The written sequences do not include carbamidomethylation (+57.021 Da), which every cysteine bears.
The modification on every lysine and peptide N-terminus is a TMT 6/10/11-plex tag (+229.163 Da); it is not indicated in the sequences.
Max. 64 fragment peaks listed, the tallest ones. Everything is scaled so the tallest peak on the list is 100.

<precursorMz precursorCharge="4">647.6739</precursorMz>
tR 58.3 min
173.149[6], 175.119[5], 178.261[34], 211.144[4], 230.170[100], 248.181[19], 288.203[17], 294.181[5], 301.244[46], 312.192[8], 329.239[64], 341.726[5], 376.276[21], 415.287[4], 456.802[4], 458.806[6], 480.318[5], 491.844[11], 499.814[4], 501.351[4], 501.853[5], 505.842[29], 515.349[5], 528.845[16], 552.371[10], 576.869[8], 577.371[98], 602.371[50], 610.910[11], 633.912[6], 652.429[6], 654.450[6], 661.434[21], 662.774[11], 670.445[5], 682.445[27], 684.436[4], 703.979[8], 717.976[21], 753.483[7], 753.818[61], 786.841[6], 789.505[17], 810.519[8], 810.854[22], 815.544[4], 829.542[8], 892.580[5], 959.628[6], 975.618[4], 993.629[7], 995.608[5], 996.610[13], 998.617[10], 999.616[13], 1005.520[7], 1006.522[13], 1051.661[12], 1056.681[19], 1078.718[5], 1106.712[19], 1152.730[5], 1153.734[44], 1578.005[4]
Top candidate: VPGLGKPLTLPPKPEK
Probability: 0.99
Modified residues: only the fixed ones
Chemical formula: C111[13C]16H215N23[15N]4O28
Calculated monoisotopic mass: 2586.6648 Da
Error: +0.7 ppm
Intensity explained: 71%
Bond coverage: 9 of 15
Observed mass: 2586.666 Da
Peak annotations:
internal-PL	211.14
whole tag	230.17
internal-PLT-H2O	294.18
a(1)	301.24
internal-PLT	312.19
b(1)	329.24
y(1)	376.28
internal-GK	415.29
y(4)++	480.32
b(6)++	505.84
y(5)++	528.85
internal-PPK	552.37
y(6)++	577.37
y(3)	602.37
b(8)++	610.91
y(7)++	633.91
b(9)-H2O++	652.43
b(9)++	661.43
b(13)+++	662.77
internal-PGLGK	682.45
y(8)++	684.44
b(10)++	717.98
y(15)+++	753.82
y(10)++	789.51
y(4)	959.63
y(5)	1056.68
b(15)++	1106.71
y(6)	1153.73
y(10)	1578.01

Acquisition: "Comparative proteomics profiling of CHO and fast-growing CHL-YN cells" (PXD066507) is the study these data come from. Taxonomy: Cricetulus griseus. Sample conditions: tmt channels: CHO-K1-IgG cells, CHL-YN-IgG cells, lung tissue (triplicates); fraction: 23. Digestion of the proteins employed trypsin. Spectra from Orbitrap Fusion Lumos, fragmentation method HCD.